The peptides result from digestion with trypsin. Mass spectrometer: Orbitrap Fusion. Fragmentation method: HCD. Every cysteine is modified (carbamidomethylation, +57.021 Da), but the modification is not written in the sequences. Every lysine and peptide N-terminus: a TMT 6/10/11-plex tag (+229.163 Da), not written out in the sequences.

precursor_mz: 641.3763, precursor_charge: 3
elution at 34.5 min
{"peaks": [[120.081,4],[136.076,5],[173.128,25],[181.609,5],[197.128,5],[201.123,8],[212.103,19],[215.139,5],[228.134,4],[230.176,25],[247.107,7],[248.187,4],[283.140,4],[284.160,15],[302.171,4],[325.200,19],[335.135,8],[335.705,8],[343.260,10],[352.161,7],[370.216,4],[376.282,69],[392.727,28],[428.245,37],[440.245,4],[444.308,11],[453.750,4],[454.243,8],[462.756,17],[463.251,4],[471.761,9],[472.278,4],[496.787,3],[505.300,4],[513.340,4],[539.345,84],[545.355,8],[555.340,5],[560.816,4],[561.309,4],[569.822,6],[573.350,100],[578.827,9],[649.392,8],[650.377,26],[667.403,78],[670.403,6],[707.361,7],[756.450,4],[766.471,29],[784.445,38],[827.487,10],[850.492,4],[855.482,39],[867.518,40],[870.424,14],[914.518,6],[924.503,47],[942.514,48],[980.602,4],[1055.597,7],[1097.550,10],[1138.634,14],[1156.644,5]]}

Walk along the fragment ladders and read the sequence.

Precursor record: m/z 641.3763 | charge 3+ | neutral mass 1921.107 Da.

We read the y series from the C-terminus, starting from water plus a proton (19.018):
y1 376.282: +357.264 = K(+229.16)
y2 539.345: +163.063 = Y
y3 667.403: +128.058 = Q
y4 766.471: +99.068 = V
y5 867.518: +101.047 = T
y6 980.602: +113.084 = L/I
MH+ minus the last y ion: 941.51 = a gap, not read here

b fragments, read from the N-terminus, starting with one proton (1.007):
b1 343.260: +342.253 = L/I with the terminal +229.16
b2 444.308: +101.048 = T
b3 573.350: +129.042 = E
b4 670.403: +97.053 = P
b5 784.445: +114.042 = N
b6 855.482: +71.037 = A
b7 942.514: +87.032 = S
b8 1055.597: +113.083 = L/I
b9 1156.644: +101.047 = T

The matching peptide is LTEPNASITVQYK; 1921.093 Da is its calculated mass. Telling L from I takes more than these masses.

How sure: 0.99
Labelled peaks: 136.076: immonium Y, 173.128: int(SI-CO), 197.128: int(IT-H2O), 201.123: int(SI), 212.103: int(PN), 215.139: int(IT), 228.134: int(VQ), 283.140: int(PNA), 284.160: int(SIT-H2O), 302.171: int(SIT), 343.260: b1, 376.282: y1, 444.308: b2, 539.345: y2, 545.355: a3, 555.340: b3-H2O, 573.350: b3, 649.392: y3-H2O, 650.377: y3-NH3, 667.403: y3, 670.403: b4, 756.450: a5, 766.471: y4, 784.445: b5, 827.487: a6, 850.492: y5-NH3, 855.482: b6, 867.518: y5, 914.518: a7, 924.503: b7-H2O, 942.514: b7, 980.602: y6, 1055.597: b8, 1138.634: b9-H2O, 1156.644: b9